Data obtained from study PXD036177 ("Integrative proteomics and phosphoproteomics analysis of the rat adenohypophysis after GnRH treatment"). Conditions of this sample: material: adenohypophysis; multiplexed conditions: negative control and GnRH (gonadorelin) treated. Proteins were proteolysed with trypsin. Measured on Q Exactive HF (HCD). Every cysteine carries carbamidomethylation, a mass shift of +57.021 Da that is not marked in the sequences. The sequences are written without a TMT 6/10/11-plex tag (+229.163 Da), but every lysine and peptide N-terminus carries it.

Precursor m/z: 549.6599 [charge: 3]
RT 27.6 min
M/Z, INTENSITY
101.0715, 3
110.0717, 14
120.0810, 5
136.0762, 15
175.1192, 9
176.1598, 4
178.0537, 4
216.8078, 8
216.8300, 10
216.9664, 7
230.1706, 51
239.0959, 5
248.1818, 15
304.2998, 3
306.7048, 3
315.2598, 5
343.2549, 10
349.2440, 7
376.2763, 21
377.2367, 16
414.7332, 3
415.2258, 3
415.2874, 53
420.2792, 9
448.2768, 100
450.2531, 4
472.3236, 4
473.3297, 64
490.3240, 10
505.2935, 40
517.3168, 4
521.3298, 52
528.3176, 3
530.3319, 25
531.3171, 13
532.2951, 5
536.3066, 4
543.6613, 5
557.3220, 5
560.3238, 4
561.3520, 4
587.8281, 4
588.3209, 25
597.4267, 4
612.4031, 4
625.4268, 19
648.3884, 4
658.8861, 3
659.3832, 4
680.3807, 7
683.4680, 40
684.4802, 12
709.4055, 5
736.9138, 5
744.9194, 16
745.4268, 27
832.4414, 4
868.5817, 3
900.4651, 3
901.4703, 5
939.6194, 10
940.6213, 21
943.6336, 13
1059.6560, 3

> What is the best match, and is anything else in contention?
TQEPFSVRPK
Chance of being right: 0.99

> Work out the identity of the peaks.
101.0715 (imm Q) | 120.0810 (imm F) | 230.1706 (whole tag) | 306.7048 (y3-NH3++) | 376.2763 (y1) | 473.3297 (y2) | 521.3298 (y7-H2O++) | 530.3319 (y7++) | 543.6613 (prec-H2O+++) | 560.3238 (a3) | 587.8281 (b8++) | 588.3209 (b3) | 612.4031 (y3-NH3) | 658.8861 (y9++) | 659.3832 (y9++ isotope) | 832.4414 (b5) | 901.4703 (b6-H2O) | 1059.6560 (y7)

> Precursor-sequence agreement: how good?
Calculated m/z 549.6592 implies an error of +1.3 ppm.